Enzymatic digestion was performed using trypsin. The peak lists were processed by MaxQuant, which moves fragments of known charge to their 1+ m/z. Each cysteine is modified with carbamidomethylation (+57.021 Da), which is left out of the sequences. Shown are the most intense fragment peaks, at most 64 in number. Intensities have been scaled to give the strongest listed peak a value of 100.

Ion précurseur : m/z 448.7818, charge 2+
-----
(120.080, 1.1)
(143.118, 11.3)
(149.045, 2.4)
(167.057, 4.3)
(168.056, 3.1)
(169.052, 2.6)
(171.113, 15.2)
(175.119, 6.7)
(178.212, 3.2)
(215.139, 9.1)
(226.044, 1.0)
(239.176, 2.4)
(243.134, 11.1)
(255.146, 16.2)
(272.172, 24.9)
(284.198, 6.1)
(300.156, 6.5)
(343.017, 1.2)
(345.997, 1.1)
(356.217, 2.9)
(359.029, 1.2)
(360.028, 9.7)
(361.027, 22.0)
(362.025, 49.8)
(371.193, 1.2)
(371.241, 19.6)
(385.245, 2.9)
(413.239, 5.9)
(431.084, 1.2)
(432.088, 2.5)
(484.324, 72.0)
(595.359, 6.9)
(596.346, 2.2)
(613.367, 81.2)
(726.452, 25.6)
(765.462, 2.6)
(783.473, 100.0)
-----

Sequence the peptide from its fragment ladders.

The neutral mass calculated from the precursor m/z 448.7818 and charge 2+ is 895.549 Da.

y series, C-terminal end first, starting from the mass of water plus a proton (19.018):
y1 175.119: +156.101 = R
y2 272.172: +97.053 = P
y3 371.241: +99.069 = V
y4 484.324: +113.083 = L/I
y5 613.367: +129.043 = E
y6 726.452: +113.085 = L/I
y7 783.473: +57.021 = G
From the end of the y ladder to the whole peptide (MH+): 113.08 = L/I

b ladder as read from the N-terminus, with a proton (1.007) as the base:
b2 171.113: +170.106 = possibly A + V, or G + L/I
b3 284.198: +113.085 = L/I
b4 413.239: +129.041 = E

The match is the peptide LGLELVPR. Its calculated mass is 895.549 Da. The mass differences alone cannot distinguish L from I.

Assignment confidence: 0.99
Peak annotations: {"y1": 175.12, "y2": 272.17, "y3": 371.24, "y4": 484.32, "y5": 613.37, "y6": 726.45, "y7": 783.47, "b2": 171.11, "b3": 284.20, "b4": 413.24, "y2-NH3": 255.15, "y5-H2O": 595.36, "y5-NH3": 596.35, "y7-H2O": 765.46, "a2": 143.12, "a4": 385.25, "int(LE-CO)": 215.14, "int(LE)": 243.13, "int(GLE)": 300.16, "int(LEL)": 356.22}